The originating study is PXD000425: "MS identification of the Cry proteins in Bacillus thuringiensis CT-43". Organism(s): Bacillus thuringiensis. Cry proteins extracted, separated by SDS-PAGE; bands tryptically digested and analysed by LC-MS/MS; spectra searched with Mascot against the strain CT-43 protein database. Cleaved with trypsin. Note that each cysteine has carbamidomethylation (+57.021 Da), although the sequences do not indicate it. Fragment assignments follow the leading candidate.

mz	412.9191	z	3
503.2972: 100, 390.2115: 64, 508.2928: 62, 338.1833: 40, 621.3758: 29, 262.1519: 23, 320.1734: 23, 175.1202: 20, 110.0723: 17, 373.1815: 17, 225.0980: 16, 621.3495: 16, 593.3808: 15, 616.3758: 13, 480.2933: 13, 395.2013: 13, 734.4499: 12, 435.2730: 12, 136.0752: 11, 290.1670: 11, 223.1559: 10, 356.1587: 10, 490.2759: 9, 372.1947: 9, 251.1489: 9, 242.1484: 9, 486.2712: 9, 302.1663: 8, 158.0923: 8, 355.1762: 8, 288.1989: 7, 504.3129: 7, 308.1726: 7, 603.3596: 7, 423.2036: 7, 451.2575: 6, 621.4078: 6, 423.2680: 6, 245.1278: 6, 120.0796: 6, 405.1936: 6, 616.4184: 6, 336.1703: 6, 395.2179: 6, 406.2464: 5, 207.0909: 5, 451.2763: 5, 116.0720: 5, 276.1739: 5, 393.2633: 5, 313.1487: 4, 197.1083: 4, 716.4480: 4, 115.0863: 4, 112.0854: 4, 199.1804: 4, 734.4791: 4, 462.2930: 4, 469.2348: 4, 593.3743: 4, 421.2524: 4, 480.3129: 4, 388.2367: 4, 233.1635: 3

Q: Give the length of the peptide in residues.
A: 11 residues.

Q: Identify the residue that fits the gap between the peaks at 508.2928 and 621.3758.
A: It works out to 113.0830, which fits leucine or isoleucine (L/I) (residue mass 113.0841).

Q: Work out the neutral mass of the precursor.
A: Computed: 1235.735 Da. Method: (m/z − 1.00728) × 3.

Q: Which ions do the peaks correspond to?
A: 175.12 = y1, 262.15 = y2, 390.21 = y3, 503.30 = y4, 616.38 = y5, 338.18 = b3, 508.29 = b5, 621.38 = b6, 734.45 = b7, 158.09 = y1-NH3, 245.13 = y2-NH3, 372.19 = y3-H2O, 373.18 = y3-NH3, 486.27 = y4-NH3, 320.17 = b3-H2O, 490.28 = b5-H2O, 603.36 = b6-H2O, 716.45 = b7-H2O, 480.29 = a5, 593.38 = a6, 223.16 = internal-HI-CO, 225.10 = internal-SH, 251.15 = internal-HI, 308.17 = internal-HIG, 110.07 = imm H

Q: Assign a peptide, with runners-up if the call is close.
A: LSHIGIILQSR
P(correct): 99%

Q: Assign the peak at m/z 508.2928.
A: m/z 508.2928 is due to b5, that is, the first 5 residues (LSHIG), charge 1+.

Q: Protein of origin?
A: Crystaline entomocidal protoxin (cry1Ba, A0AAP4QCK0), residues 465 to 475; number of other genes with the same peptide: 3.